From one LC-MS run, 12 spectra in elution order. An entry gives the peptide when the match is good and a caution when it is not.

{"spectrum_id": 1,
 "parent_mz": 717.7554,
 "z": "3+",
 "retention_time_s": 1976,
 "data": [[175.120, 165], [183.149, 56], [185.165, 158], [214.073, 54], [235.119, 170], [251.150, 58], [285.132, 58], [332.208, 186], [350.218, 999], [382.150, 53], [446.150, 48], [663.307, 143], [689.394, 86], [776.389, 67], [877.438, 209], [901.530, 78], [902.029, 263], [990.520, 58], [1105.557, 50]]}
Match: VLHPISGRPLVGHVLTTAQR (prob. 60%) or none of these (prob. 40%)
Peak annotations: y1 = 175.120, a2 = 185.165, int. HP = 235.119, int. LH = 251.150, b3-H2O = 332.208, b3 = 350.218, y6 = 689.394, y17^2 = 901.530
Likely interfering peptide: GSDADITIADAGSSR (2+), giving b5 = 446.150, y7 = 663.307, y8 = 776.389, y9 = 877.438, y10 = 990.520

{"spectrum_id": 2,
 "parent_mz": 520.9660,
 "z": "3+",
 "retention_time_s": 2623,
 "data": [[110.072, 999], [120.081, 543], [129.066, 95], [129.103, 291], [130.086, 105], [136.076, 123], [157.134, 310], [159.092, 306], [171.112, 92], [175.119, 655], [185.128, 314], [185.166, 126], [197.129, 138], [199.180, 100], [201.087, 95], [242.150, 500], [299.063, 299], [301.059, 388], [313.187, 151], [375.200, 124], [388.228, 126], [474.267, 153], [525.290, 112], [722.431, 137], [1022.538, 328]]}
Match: GAIALLGENPRPPGAK (prob. 90%)
Peak annotations: b2 = 129.066, y1-H2O = 129.103, y1-NH3 = 130.086, b3 = 242.150, b4 = 313.187, y7 = 722.431, y10 = 1022.538

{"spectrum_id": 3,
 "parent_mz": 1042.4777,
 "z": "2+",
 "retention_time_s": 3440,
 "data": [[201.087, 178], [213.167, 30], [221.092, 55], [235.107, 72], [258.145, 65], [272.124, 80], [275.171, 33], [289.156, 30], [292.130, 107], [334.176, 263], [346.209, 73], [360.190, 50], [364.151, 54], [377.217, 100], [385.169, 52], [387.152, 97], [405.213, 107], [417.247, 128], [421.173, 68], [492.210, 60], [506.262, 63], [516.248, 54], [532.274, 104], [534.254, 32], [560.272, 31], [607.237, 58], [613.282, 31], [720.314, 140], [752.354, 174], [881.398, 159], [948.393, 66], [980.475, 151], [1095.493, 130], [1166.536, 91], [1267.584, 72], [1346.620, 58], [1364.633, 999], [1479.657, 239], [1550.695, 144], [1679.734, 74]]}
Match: LGYAEADPTADVEGYDAAQK (prob. 99%)
Peak annotations: int. AE = 201.087, int. GY = 221.092, int. YA = 235.107, y2-NH3 = 258.145, int. AEA = 272.124, y2 = 275.171, int. GYA = 292.130, b3 = 334.176, y3 = 346.209, int. YAE = 364.151, a4 = 377.217, int. ADPT = 385.169, int. AEAD = 387.152, b4 = 405.213, y4 = 417.247, int. GYAE = 421.173, a5 = 506.262, b5-H2O = 516.248, y5 = 532.274, b5 = 534.254, int. PTADVE = 613.282, b7 = 720.314, y7 = 752.354, y8 = 881.398, y9 = 980.475, y10 = 1095.493, y11 = 1166.536, y12 = 1267.584, y13-H2O = 1346.620, y13 = 1364.633, y14 = 1479.657, y15 = 1550.695, y16 = 1679.734

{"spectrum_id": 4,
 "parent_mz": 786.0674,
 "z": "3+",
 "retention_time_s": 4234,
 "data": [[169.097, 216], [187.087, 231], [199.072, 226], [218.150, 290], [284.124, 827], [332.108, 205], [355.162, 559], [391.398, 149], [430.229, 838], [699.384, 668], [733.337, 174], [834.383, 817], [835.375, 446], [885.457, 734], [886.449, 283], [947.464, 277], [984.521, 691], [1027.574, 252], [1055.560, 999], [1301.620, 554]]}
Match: RGEGVSIWVAPADAITTSDPDAK (prob. 90%)
Peak annotations: int. AP = 169.097, y2 = 218.150, int. PAD = 284.124, int. APAD = 355.162, y4 = 430.229, b7 = 699.384, y7 = 733.337, y8 = 834.383, b8 = 885.457, y9 = 947.464, b9 = 984.521, b10 = 1055.560, y13 = 1301.620

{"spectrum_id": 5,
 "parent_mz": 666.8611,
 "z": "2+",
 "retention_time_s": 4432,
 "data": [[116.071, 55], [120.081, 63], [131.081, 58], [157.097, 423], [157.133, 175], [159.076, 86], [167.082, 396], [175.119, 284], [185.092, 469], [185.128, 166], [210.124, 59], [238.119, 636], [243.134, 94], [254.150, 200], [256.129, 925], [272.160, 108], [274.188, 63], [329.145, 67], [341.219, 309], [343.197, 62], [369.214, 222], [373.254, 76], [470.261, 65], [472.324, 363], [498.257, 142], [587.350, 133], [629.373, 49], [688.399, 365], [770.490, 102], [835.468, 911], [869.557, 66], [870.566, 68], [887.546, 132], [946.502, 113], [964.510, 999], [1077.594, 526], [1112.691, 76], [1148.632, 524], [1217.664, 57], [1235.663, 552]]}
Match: PSALEFTDVVVR (prob. 99%)
Peak annotations: F immonium = 120.081, a2 = 157.097, int. AL-CO = 157.133, b2-H2O = 167.082, y1 = 175.119, b2 = 185.092, int. AL = 185.128, b3-H2O = 238.119, int. LE = 243.134, b3 = 256.129, y2 = 274.188, a4 = 341.219, b4 = 369.214, y3 = 373.254, a5 = 470.261, y4 = 472.324, b5 = 498.257, y5 = 587.350, y6 = 688.399, y7 = 835.468, y8-H2O = 946.502, y8 = 964.510, y9 = 1077.594, y10 = 1148.632, y11-H2O = 1217.664, y11 = 1235.663
Likely interfering peptide: GTLAINSEVEIVGLRPTVK (3+), giving b2 = 159.076, b3 = 272.160, b4 = 343.197, y7 = 770.490, y8 = 869.557

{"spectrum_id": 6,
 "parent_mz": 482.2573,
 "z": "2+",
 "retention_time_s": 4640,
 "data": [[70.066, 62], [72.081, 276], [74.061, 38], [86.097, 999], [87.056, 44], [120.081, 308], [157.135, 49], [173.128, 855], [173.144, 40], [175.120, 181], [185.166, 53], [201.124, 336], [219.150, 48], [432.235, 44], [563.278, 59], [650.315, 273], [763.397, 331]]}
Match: SLLSMWAR (prob. 99%)
Peak annotations: L/I immonium = 86.097, a2 = 173.128, y1 = 175.120, b2 = 201.124, y3 = 432.235, y4 = 563.278, y5 = 650.315, y6 = 763.397

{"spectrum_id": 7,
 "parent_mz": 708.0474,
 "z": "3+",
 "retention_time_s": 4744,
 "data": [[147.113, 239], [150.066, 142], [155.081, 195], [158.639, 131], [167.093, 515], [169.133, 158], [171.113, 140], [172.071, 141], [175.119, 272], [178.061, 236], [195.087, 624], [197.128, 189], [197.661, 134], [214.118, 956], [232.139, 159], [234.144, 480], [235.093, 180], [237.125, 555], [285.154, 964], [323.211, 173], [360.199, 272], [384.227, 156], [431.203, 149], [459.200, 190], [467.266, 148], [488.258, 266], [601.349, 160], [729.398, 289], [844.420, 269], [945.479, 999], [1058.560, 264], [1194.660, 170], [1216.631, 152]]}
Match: VNAVTPGPVASAITDQLQGAGR (prob. 99%)
Peak annotations: int. PG = 155.081, int. PV-CO = 169.133, int. AV = 171.113, y1 = 175.119, int. PV = 197.128, b2 = 214.118, y2 = 232.139, b3 = 285.154, y4 = 360.199, b4 = 384.227, b5-H2O = 467.266, y5 = 488.258, y6 = 601.349, y7 = 729.398, y8 = 844.420, y9 = 945.479, y10 = 1058.560, y12 = 1216.631

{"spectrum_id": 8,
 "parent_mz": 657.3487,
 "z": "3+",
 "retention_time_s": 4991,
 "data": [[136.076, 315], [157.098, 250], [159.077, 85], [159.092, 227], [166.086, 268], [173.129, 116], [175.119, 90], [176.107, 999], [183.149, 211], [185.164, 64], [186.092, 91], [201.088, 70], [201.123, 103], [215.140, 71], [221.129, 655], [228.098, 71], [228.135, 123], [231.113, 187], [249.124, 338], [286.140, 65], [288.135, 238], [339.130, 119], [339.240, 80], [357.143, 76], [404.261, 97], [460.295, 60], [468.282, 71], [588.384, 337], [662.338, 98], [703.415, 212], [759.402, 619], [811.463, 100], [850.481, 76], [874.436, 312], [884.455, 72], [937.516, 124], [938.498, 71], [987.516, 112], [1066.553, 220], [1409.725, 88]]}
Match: VQDAVGSINVLDPTSELGR (prob. 90%)
Peak annotations: y1 = 175.119, b2 = 228.135, y6 = 662.338, y7 = 759.402, y8 = 874.436, b9 = 884.455, y9 = 987.516, b14 = 1409.725

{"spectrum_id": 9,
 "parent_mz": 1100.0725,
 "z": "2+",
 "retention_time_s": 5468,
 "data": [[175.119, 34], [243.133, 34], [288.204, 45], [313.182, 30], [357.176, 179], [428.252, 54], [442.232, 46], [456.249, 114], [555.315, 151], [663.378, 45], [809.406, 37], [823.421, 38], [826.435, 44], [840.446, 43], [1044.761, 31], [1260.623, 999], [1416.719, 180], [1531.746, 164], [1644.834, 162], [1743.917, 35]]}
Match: IENVVIDGVPAGGEADFVELR (prob. 99%)
Peak annotations: y1 = 175.119, b2 = 243.133, y2 = 288.204, b3 = 357.176, a4 = 428.252, int. ENVV = 442.232, b4 = 456.249, b5 = 555.315, y5 = 663.378, b8-NH3 = 823.421, b8 = 840.446, y12 = 1260.623, y14 = 1416.719, y15 = 1531.746, y16 = 1644.834, y17 = 1743.917

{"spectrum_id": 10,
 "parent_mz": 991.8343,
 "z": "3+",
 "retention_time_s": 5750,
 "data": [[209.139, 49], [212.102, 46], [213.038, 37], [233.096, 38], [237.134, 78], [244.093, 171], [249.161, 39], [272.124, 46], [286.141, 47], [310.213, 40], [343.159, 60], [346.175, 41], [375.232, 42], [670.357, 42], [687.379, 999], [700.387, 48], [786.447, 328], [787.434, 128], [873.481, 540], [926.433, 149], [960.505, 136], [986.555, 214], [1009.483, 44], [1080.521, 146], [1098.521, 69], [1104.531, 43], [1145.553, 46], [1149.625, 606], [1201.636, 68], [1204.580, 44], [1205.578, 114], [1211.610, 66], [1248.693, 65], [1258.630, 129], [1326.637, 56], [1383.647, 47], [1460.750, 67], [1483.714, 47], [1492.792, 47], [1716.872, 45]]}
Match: TMAATHELATALDGVDQVYLSVPSQSLR (prob. 90%)
Peak annotations: b2 = 233.096, int. DQ = 244.093, int. DGV = 272.124, int. LDG = 286.141, int. VDQ = 343.159, y3 = 375.232, y6-NH3 = 670.357, y6 = 687.379, y7 = 786.447, y8 = 873.481, b9 = 926.433, y9 = 986.555, b10-H2O = 1009.483, b11-H2O = 1080.521, b11 = 1098.521, y10 = 1149.625, b12 = 1211.610, y11 = 1248.693, b13 = 1326.637, b14 = 1383.647

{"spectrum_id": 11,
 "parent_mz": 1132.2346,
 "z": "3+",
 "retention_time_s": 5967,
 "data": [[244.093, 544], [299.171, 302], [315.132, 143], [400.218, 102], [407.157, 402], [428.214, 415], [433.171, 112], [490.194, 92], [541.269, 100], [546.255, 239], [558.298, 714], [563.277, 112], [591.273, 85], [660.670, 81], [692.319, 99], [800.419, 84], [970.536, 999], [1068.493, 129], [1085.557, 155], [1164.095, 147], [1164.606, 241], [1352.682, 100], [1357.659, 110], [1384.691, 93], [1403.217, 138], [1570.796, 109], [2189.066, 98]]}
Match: LANEYTYNVASPFLAAERGELDGIIEPANTR (prob. 90%)
Peak annotations: int. NE = 244.093, b3 = 299.171, a4 = 400.218, int. NEY = 407.157, b4 = 428.214, y5-NH3 = 541.269, y5 = 558.298, a5 = 563.277, b5 = 591.273, b6 = 692.319, y7 = 800.419, y9 = 970.536, b9 = 1068.493, y10 = 1085.557, y22^2 = 1164.095, y22^2+i = 1164.606, y13 = 1384.691

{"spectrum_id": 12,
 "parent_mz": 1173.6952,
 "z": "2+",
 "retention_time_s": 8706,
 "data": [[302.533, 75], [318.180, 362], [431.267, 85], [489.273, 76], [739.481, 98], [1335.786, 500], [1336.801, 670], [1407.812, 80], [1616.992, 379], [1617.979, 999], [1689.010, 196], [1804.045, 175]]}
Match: AVFLLDAPLAPLTVADAVIALPR (prob. 60%) or none of these (prob. 40%)
Peak annotations: b3 = 318.180, b4 = 431.267, int. FLLD = 489.273, y7 = 739.481, y13 = 1335.786, y13+i = 1336.801, y16 = 1616.992

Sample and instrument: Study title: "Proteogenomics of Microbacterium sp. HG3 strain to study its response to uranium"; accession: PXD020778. The analysed material came from Microbacterium sp. Proteolysis: trypsin. Spectra from Q Exactive HF.